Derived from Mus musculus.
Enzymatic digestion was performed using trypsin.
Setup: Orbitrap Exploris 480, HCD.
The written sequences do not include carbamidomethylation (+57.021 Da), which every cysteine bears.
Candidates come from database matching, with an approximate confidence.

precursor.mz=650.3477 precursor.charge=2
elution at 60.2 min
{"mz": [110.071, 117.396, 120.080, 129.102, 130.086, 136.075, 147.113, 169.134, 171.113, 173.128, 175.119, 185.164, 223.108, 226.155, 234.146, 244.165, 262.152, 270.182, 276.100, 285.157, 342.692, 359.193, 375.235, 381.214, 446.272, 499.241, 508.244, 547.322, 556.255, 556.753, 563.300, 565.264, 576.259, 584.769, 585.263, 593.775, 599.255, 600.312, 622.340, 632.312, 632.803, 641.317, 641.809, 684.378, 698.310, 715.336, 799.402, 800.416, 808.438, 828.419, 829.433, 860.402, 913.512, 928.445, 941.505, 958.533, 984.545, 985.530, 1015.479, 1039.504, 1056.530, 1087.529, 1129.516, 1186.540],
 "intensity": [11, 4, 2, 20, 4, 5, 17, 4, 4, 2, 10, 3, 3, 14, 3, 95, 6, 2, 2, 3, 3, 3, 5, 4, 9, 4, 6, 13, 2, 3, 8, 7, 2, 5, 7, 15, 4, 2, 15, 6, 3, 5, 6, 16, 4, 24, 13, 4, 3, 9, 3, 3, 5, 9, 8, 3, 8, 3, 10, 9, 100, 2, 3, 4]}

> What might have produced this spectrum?
RVQSEDLLDPK [near certain]

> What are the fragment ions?
  147.113 y1
  244.165 y2
  359.193 y3
  829.433 y7
  600.312 b5
  715.336 b6
  828.419 b7
  941.505 b8
  1056.530 b9
  129.102 y1-H2O
  130.086 y1-NH3
  226.155 y2-H2O
  698.310 b6-NH3
  1039.504 b9-NH3
  913.512 a8